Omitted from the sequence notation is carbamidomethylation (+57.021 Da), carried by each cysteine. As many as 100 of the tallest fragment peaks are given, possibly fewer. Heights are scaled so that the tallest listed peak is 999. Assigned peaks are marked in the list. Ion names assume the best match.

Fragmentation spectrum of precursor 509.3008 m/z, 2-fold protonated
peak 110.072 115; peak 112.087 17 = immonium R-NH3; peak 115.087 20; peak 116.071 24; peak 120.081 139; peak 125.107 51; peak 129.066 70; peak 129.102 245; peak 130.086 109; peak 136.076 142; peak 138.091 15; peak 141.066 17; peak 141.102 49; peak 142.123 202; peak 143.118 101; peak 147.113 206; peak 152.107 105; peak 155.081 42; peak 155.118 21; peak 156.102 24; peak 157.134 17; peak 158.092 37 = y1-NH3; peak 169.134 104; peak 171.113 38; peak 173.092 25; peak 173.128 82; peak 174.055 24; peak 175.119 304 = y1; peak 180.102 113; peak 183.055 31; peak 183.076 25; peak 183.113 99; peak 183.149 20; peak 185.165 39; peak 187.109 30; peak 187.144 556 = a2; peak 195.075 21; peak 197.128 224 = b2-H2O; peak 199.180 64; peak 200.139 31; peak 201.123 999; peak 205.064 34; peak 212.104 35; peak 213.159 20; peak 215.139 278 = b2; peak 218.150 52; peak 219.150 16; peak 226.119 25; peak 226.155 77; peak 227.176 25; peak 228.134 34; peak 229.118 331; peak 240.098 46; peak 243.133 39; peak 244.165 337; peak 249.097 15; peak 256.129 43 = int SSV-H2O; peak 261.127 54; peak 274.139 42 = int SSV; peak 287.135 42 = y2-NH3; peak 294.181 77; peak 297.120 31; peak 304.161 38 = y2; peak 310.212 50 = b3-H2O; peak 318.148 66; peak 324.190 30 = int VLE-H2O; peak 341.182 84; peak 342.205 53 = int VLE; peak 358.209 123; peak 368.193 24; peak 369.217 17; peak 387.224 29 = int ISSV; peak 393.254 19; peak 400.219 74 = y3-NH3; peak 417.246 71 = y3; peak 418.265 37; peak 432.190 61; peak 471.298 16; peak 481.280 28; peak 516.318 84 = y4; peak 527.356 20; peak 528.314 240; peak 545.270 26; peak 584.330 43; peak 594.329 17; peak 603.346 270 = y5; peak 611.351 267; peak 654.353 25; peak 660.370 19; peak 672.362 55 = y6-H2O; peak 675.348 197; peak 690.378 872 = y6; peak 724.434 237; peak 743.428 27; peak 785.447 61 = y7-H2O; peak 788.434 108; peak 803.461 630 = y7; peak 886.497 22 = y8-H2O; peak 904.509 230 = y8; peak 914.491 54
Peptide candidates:
1. LTISSVLER (very high, 99%)
Mods: none; Share of listed intensity explained: 39%; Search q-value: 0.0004; Observed mass: 1016.587 Da

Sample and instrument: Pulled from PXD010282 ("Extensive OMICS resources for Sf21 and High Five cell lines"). Species in the dataset: Spodoptera frugiperda and Trichoplusia ni. Recorded for this sample: strain: Sf21; material: cells; extract: tryptic peptides, high pH reversed-phase prefractionated; method: MaxQuant Andromeda peak list, HCD FTMS. The proteins were cleaved with trypsin. Charge deconvolution was applied to those fragments whose charge was readable.